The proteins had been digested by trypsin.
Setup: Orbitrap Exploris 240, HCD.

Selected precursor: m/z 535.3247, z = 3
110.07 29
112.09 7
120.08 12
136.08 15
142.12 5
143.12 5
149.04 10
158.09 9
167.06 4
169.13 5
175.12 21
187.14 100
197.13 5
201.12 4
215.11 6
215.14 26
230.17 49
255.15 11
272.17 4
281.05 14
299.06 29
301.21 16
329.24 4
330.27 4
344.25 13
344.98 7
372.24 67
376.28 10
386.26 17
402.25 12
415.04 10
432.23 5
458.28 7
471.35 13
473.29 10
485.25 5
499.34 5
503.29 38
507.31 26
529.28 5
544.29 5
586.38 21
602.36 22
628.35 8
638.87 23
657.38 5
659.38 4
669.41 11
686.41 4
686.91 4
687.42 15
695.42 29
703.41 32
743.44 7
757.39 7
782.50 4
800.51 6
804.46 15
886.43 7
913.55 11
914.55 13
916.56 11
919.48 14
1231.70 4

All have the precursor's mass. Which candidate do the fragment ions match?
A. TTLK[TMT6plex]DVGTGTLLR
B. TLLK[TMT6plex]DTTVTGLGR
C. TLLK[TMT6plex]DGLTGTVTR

Choose B, TLLK[TMT6plex]DTTVTGLGR. Matched ions (b and y): 1 for A, 12 for B and 7 for C.

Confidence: confident
What each peak is: 175.12 is y1, 402.25 is y4, 503.29 is y5, 602.36 is y6, 703.41 is y7, 804.46 is y8, 919.48 is y9, 638.87 is y10++, 695.42 is y11++, 215.14 is b2, 800.51 is b5, 686.91 is b11++, 158.09 is y1-NH3, 215.11 is y2-NH3, 686.41 is y11-H2O++, 743.44 is y12-NH3++, 197.13 is b2-H2O, 782.50 is b5-H2O, 187.14 is a2, 201.12 is internal TV, 471.35 is internal LK[TMT6plex], 473.29 is internal K[TMT6plex]D, 586.38 is internal LK[TMT6plex]D, 687.42 is internal LK[TMT6plex]DT, 112.09 is R-NH3 immonium, 230.17 is whole tag